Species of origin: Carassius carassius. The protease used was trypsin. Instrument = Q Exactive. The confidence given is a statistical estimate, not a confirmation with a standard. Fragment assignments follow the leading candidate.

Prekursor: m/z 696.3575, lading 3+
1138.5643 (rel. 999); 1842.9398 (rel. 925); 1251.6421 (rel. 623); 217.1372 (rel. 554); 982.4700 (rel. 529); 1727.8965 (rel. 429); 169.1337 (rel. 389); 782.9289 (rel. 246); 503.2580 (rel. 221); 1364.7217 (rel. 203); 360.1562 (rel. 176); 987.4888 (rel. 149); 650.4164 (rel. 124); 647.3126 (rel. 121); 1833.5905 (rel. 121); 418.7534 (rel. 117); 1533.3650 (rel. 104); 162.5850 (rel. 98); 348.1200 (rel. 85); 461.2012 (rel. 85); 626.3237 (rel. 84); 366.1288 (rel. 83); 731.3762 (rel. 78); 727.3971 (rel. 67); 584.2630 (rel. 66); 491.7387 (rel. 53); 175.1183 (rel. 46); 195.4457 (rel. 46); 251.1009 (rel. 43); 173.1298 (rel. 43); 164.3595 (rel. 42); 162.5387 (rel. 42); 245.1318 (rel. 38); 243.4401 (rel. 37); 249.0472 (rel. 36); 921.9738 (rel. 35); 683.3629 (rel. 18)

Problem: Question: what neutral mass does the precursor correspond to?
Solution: By the relation M = (m/z − 1.00728) × 3, M is 2086.051 Da.

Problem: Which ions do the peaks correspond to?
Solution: 175.1183 is y(1)+ +R, 503.2580 is y(4)+ +QAE, 731.3762 is y(6)+ +LD, 982.4700 is y(8)+ +HN, 491.7387 is y(8)++, 1138.5643 is y(10)+ +GV, 1251.6421 is y(11)+ +L, 626.3237 is y(11)++, 1364.7217 is y(12)+ +L, 782.9289 is y(14)++ +SL, 1727.8965 is y(15)+ +Y, 1842.9398 is y(16)+ +D, 921.9738 is y(16)++, 987.4888 is y(17)++ +M, 245.1318 is b(2)+ +IM, 360.1562 is b(3)+ +D, 217.1372 is a(2)+, 251.1009 is int. YS, 348.1200 is int. DYS-H2O, 366.1288 is int. DYS

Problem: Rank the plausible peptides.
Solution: IMDYSLLLGVHNLDQAER (firm)

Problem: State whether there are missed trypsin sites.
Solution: The peptide contains none.

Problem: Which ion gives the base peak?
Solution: The peak at m/z 1138.5643 is y(10)+: the last 10 residues (GVHNLDQAER), charge 1+.

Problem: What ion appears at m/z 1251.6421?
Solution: Assignment for m/z 1251.6421: y(11)+, i.e. the last 11 residues (LGVHNLDQAER), charge 1+.